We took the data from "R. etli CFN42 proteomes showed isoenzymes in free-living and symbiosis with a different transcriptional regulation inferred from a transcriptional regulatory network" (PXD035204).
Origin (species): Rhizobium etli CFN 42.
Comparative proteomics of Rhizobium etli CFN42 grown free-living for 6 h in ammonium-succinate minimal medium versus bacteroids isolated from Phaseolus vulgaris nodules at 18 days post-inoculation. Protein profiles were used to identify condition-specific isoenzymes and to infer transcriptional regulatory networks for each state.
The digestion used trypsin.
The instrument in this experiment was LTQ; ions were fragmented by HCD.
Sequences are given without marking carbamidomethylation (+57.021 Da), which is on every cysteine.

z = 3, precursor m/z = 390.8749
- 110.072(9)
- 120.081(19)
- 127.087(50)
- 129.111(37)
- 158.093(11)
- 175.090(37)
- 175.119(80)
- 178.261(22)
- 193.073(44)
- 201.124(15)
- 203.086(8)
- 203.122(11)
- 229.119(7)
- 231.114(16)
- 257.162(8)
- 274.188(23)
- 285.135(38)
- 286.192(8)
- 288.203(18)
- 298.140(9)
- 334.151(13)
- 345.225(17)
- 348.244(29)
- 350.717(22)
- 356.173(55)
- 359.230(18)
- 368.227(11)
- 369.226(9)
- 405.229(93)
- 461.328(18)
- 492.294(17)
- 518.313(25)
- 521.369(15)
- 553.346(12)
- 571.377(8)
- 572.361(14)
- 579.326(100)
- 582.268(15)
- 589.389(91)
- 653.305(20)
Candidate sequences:
- FHAPEAIMVR: 0.99
Elemental formula: C53H83N15O13S | Calculated mass: 1169.6015 Da | Intensity explained: 38% | Backbone bonds with an ion: 7 of 9 | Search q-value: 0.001 | Taxon: Rhizobium etli | Precursor neutral mass: 1169.603 Da
Peaks accounted for:
- 110.072(9) immonium H
- 120.081(19) immonium F
- 127.087(50) unassigned
- 129.111(37) unassigned
- 158.093(11) y(1)-NH3
- 175.090(37) unassigned
- 175.119(80) y(1)
- 178.261(22) unassigned
- 193.073(44) unassigned
- 201.124(15) unassigned
- 203.086(8) unassigned
- 203.122(11) unassigned
- 229.119(7) unassigned
- 231.114(16) unassigned
- 257.162(8) y(2)-NH3
- 274.188(23) y(2)
- 285.135(38) b(2)
- 286.192(8) unassigned
- 288.203(18) unassigned
- 298.140(9) internal APE
- 334.151(13) unassigned
- 345.225(17) unassigned
- 348.244(29) unassigned
- 350.717(22) unassigned
- 356.173(55) b(3)
- 359.230(18) unassigned
- 368.227(11) unassigned
- 369.226(9) unassigned
- 405.229(93) y(3)
- 461.328(18) unassigned
- 492.294(17) unassigned
- 518.313(25) y(4)
- 521.369(15) unassigned
- 553.346(12) unassigned
- 571.377(8) unassigned
- 572.361(14) unassigned
- 579.326(100) unassigned
- 582.268(15) b(5)
- 589.389(91) unassigned
- 653.305(20) b(6)